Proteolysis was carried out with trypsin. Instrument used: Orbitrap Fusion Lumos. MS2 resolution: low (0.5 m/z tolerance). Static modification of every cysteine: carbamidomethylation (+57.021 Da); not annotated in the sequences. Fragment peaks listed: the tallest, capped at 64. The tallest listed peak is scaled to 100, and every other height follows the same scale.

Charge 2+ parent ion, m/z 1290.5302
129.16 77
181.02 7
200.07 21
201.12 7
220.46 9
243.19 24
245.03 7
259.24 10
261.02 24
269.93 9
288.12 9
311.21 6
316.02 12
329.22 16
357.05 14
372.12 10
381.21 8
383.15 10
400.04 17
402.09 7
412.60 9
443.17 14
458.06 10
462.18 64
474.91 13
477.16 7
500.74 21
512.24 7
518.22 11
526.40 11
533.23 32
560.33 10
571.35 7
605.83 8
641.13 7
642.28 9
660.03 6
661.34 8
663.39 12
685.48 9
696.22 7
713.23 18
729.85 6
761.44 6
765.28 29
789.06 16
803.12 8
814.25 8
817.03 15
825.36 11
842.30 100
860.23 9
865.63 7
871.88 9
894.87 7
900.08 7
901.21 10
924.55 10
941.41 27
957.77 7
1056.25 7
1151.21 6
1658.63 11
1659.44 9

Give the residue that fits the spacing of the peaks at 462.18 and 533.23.
Delta = 71.05; match: alanine (A) (residue mass 71.04).

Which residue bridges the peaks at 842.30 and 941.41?
Between the peaks lies a gap of 99.11, matching valine (V), for which the residue mass is 99.07.

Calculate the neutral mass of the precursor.
(m/z − 1.00728) × 2 = 2579.046 Da.

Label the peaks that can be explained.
{"243.19": "b2", "245.03": "y2-H2O", "316.02": "y3-H2O", "381.21": "b3-H2O", "462.18": "y4", "533.23": "y5", "642.28": "b5", "696.22": "b6-NH3", "713.23": "b6", "729.85": "b13 2+", "765.28": "b14 2+", "814.25": "a7", "825.36": "b7-NH3", "842.30": "b7", "924.55": "b8-NH3", "941.41": "b8", "1658.63": "b15", "1659.44": "b15 isotope"}

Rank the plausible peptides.
#1 LERENAEVDGDDDAEEMEAKAED: almost certain, 99%

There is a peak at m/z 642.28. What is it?
mz=642.28; ion=b5; description=the first 5 residues (LEREN), charge 1+

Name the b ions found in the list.
b2, b5, b6, b7, b8, b13, b14 and b15.